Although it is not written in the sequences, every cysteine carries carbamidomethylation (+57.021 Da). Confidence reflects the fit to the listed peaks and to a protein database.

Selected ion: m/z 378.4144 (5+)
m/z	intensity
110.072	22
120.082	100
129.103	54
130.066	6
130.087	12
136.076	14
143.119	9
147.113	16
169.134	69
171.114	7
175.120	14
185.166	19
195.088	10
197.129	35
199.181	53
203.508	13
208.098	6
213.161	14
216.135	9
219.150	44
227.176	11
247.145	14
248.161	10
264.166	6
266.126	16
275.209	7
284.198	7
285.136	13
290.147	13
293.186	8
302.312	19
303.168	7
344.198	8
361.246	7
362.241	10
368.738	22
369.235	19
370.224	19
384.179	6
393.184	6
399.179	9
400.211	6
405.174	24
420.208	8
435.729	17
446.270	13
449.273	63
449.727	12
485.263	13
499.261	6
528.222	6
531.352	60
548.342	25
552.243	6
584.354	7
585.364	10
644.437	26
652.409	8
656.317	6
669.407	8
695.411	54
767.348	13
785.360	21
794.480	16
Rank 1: AGHFDKEIVPVFVSSKK, secure
Modified residues: none
Error: +5.4 ppm
Share of listed intensity explained: 43%
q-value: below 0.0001
Protein: Acetyl-CoA acetyltransferase 2 (ACAT2, Q17QI3)
Residues: 195-211
Taxon: Bos taurus
Precursor neutral mass: 1887.036 Da
Fragment ions:
ion	m/z
y1	147.113
y2	275.209
y3	362.241
y4	449.273
y5	548.342
y6	695.411
y7	794.480
y8++	446.270
b3	266.126
b5	528.222
b6	656.317
b7	785.360
b7++	393.184
b8++	449.727
b9++	499.261
y1-H2O	129.103
y1-NH3	130.087
y4-H2O++	216.135
b7-H2O	767.348
b7-H2O++	384.179
int SSK	303.168
int PVF	344.198
Imm-H	110.072
Imm-F	120.082

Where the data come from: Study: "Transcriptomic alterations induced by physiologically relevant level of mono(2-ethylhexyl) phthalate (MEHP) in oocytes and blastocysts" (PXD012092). The sample is from Bos taurus. The sample: material: in vitro matured oocytes (pool of 200). Digestion of the proteins employed trypsin. The spectra were recorded on Q Exactive.